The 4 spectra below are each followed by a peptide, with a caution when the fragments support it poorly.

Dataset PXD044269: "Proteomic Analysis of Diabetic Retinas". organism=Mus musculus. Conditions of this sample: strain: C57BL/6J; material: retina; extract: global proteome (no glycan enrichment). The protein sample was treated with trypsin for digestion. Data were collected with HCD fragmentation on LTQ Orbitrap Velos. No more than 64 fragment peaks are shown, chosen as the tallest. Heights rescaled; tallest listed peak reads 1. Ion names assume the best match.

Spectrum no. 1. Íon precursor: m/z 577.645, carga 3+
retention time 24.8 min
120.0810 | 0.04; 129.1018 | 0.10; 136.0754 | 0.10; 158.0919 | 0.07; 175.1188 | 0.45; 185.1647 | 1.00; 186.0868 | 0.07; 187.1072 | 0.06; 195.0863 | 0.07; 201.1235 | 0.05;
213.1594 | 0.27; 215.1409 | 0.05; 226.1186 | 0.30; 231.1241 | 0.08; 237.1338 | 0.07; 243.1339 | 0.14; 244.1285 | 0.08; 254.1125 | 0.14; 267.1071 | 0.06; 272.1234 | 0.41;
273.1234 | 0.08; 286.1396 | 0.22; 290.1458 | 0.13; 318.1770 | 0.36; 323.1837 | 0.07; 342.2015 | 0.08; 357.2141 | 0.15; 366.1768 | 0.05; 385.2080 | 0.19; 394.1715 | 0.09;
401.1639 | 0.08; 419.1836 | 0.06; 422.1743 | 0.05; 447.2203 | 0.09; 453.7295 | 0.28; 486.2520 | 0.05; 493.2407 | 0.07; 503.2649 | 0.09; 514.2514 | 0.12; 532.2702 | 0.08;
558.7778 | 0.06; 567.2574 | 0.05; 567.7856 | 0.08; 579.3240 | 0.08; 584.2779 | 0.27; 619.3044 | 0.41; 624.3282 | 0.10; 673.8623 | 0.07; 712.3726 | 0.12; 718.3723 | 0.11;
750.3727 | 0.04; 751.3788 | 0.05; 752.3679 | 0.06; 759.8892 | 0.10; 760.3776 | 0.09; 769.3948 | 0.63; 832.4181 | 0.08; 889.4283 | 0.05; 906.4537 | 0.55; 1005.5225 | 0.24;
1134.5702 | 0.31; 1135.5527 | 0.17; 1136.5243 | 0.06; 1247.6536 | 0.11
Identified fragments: y1 = 175.1188 | y2 = 318.1770 | y3 = 447.2203 | y4 = 584.2779 | y5 = 712.3726 | y6 = 769.3948 | y7 = 906.4537 | y7++ = 453.7295 | y8 = 1005.5225 | y8++ = 503.2649 | y9 = 1134.5702 | y9++ = 567.7856 | y10 = 1247.6536 | y10++ = 624.3282 | y11++ = 673.8623 | y13++ = 759.8892 | b2 = 213.1594 | b4 = 385.2080 | y1-NH3 = 158.0919 | y4-NH3 = 567.2574 | y6-H2O = 751.3788 | y6-NH3 = 752.3679 | y7-NH3 = 889.4283 | y9-H2O++ = 558.7778 | a2 = 185.1647 | a4 = 357.2141 | internal HG = 195.0863 | internal IE-CO = 215.1409 | internal VH = 237.1338 | internal IE = 243.1339 | internal HE = 267.1071 | internal GDV = 272.1234 | internal LGD = 286.1396 | internal HGK = 323.1837 | internal VIE = 342.2015 | internal EVH = 366.1768
Candidate sequences:
- VLGDVIEVHGKHEE(+14.02)R (fair)
- VLGDVIEVHGKHE(+14.02)ER (speculative)
These differ only in where the modification sits.
Species: Mus musculus; Observed mass: 1729.913 Da

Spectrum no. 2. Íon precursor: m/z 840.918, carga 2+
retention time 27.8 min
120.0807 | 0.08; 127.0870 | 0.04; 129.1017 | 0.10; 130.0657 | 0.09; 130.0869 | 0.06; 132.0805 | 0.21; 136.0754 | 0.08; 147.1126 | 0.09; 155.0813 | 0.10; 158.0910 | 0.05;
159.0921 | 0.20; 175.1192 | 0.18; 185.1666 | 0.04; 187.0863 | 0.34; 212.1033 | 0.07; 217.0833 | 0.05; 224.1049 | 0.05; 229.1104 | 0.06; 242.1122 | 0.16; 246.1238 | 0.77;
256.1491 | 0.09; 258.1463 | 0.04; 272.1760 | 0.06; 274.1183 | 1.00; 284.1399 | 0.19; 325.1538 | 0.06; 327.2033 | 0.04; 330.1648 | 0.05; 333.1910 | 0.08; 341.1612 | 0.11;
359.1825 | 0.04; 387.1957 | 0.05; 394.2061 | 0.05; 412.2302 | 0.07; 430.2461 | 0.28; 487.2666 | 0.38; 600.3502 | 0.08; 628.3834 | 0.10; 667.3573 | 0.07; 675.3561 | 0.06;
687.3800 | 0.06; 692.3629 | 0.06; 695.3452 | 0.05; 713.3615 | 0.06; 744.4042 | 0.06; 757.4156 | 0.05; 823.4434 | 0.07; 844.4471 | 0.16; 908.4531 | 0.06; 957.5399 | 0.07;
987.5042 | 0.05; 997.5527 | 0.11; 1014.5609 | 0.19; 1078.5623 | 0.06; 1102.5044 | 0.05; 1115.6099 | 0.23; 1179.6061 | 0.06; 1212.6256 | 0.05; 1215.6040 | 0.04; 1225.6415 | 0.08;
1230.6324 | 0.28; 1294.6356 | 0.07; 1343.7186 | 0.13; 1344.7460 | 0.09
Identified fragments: y1 = 147.1126 | y5 = 692.3629 | y7 = 908.4531 | y9 = 1078.5623 | y10 = 1179.6061 | y11 = 1294.6356 | b2 = 274.1183 | b3 = 387.1957 | y1-H2O = 129.1017 | y1-NH3 = 130.0869 | y2-H2O = 258.1463 | y5-NH3 = 675.3561 | y6-CH4SO = 757.4156 | y7-CH4SO = 844.4471 | y8-CH4SO = 957.5399 | y9-CH4SO = 1014.5609 | y10-CH4SO = 1115.6099 | y11-CH4SO = 1230.6324 | y12-CH4SO = 1343.7186 | y12-H2O++ = 695.3452 | a2 = 246.1238 | internal IDT = 330.1648 | immonium W = 159.0921
Candidate sequences:
- SWIDTGLSEM(+15.99)RLEK (firm)
Bonds covered: 7 of 13; Species: Mus musculus; Observed mass: 1679.821 Da; Cleavage: one end was not made by the enzyme; Order not shown by the fragments: S1-W2, G6-L7, S8-E9, M10-E13

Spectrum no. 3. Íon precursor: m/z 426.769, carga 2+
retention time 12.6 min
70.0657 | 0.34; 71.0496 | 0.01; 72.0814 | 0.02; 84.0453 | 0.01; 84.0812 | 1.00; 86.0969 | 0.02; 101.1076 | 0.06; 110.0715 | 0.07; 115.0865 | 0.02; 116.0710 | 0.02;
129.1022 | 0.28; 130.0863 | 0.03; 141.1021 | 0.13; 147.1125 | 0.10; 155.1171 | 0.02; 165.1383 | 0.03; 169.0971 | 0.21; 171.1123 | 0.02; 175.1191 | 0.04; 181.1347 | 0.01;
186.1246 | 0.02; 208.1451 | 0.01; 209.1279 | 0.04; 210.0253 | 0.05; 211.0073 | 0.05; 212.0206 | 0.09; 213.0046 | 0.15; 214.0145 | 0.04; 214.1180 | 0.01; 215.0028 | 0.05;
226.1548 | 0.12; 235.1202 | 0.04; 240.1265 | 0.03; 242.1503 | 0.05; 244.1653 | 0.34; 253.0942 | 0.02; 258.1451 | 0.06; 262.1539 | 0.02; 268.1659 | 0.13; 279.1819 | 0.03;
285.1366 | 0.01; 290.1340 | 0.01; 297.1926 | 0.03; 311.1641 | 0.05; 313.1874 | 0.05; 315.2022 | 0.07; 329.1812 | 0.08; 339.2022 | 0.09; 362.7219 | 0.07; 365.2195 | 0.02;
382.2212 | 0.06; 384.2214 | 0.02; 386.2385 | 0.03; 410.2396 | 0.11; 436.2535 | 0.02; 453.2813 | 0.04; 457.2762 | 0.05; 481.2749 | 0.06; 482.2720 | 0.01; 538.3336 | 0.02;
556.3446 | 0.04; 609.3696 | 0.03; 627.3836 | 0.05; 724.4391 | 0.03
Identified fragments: y1 = 147.1125 | y2 = 244.1653 | y3 = 315.2022 | y4 = 386.2385 | y5 = 457.2762 | y6 = 556.3446 | y7 = 627.3836 | y8 = 724.4391 | y8++ = 362.7219 | b2 = 226.1548 | b3 = 297.1926 | b6 = 538.3336 | b7 = 609.3696 | y1-H2O = 129.1022 | y1-NH3 = 130.0863 | b2-H2O = 208.1451 | b2-NH3 = 209.1279 | b3-H2O = 279.1819 | a1 = 101.1076 | internal AAA = 214.1180 | internal AVA = 242.1503 | internal PAV = 268.1659 | internal AVAA = 313.1874 | internal PAVA = 339.2022 | internal PAVAA = 410.2396 | internal PAVAAA = 481.2749 | immonium P = 70.0657 | immonium V = 72.0814 | immonium K-NH3 = 84.0812
Candidate sequences:
- KPAVAAAPK (firm)
Bonds covered: 8 of 8; Species: Mus musculus; Observed mass: 851.523 Da; Cleavage: one end was not made by the enzyme; Order not shown by the fragments: none

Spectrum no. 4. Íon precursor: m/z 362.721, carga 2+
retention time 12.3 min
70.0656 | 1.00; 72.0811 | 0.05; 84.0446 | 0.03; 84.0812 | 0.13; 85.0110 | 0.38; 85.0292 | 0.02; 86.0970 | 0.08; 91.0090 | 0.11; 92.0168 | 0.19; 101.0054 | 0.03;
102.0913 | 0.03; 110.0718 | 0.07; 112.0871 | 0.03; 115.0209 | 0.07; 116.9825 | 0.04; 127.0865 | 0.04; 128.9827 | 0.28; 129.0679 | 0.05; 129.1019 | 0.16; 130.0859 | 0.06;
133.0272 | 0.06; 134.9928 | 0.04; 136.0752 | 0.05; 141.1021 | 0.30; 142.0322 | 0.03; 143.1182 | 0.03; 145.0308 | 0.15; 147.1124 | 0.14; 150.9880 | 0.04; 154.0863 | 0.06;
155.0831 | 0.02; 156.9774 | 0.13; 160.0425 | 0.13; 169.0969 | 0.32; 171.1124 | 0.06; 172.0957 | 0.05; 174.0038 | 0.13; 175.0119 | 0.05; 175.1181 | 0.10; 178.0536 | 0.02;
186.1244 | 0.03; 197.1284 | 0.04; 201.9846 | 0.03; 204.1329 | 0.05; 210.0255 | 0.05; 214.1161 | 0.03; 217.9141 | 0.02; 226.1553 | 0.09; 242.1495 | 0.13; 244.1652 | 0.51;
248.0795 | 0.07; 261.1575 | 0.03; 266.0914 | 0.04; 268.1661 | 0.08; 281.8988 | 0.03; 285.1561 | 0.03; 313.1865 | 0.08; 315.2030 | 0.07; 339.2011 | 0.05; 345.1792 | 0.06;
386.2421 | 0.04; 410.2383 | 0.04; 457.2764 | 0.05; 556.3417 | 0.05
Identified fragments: y1 = 147.1124 | y2 = 244.1652 | y3 = 315.2030 | y4 = 386.2421 | y5 = 457.2764 | y6 = 556.3417 | b2 = 169.0969 | b3 = 268.1661 | b4 = 339.2011 | b5 = 410.2383 | y1-H2O = 129.1019 | y1-NH3 = 130.0859 | y2-H2O = 226.1553 | a2 = 141.1021 | internal AV-CO = 143.1182 | internal AV = 171.1124 | internal AAA = 214.1161 | internal AVA = 242.1495 | internal AVAA = 313.1865 | immonium P = 70.0656 | immonium V = 72.0811 | immonium K-NH3 = 84.0812
Candidate sequences:
- PAVAAAPK (firm)
Bonds covered: 6 of 7; Species: Mus musculus; Observed mass: 723.427 Da; Order not shown by the fragments: P1-A2